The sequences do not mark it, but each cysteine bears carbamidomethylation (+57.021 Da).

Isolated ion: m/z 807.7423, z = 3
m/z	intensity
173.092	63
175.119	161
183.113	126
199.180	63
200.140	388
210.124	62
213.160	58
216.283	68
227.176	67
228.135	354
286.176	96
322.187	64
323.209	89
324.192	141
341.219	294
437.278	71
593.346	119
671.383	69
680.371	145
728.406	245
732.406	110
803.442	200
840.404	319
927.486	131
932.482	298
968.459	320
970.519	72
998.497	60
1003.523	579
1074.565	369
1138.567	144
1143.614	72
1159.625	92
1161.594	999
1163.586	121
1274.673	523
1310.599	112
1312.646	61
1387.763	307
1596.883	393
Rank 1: NLGTEEAVLALGDGLQCSSALFR (99%)
Bond coverage: 11 of 22
Observed mass: 2420.205 Da
Peak assignments: 175.119 -> y1 | 200.140 -> a2 | 210.124 -> b2-H2O | 228.135 -> b2 | 322.187 -> y2 | 593.346 -> y5 | 680.371 -> y6 | 840.404 -> y7 | 927.486 -> b9 | 968.459 -> y8 | 970.519 -> a10 | 998.497 -> b10 | 1138.567 -> y10 | 1310.599 -> y12

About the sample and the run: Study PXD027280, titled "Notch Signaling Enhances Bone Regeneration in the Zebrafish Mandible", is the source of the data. Taxonomy: Danio rerio. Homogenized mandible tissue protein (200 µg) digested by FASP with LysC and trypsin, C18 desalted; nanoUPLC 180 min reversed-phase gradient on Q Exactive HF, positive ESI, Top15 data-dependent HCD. Experimental condition: material: regenerating mandible tissue. Protein digestion was performed with trypsin. Instrument used: Q Exactive HF. These are deconvoluted peaks, so an ion of higher charge, the precursor included, can appear at its 1+ m/z.